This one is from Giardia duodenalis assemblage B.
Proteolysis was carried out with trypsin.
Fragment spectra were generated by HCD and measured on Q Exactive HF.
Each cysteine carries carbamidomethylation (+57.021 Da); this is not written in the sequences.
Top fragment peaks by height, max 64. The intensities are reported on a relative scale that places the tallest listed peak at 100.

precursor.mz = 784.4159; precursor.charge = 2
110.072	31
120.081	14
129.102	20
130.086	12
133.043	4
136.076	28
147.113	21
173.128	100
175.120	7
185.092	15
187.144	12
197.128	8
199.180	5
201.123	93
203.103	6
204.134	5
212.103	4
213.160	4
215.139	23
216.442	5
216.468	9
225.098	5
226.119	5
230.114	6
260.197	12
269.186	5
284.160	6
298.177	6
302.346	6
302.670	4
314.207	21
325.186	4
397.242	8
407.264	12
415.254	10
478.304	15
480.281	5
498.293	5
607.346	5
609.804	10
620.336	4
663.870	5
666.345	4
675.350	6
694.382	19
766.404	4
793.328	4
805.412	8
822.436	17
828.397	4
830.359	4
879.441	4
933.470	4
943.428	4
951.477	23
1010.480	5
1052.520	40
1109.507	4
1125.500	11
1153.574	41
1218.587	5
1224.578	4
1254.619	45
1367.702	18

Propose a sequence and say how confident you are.
SILTTTEQSEAFIK
Confidence in the match: 0.99

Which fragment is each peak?
y1 147.113
y2 260.197
y3 407.264
y4 478.304
y5 607.346
y6 694.382
y7 822.436
y8 951.477
y9 1052.520
y10 1153.574
y11 1254.619
y12 1367.702
b2 201.123
b3 314.207
b4 415.254
y1-H2O 129.102
y1-NH3 130.086
y7-NH3 805.412
y8-H2O 933.470
y12-H2O++ 675.350
b4-H2O 397.242
b5-H2O 498.293
a2 173.128
TT-H2O internal 185.092
LT-CO internal 187.144
LT-H2O internal 197.128
TT internal 203.103
LT internal 215.139
Imm-F 120.081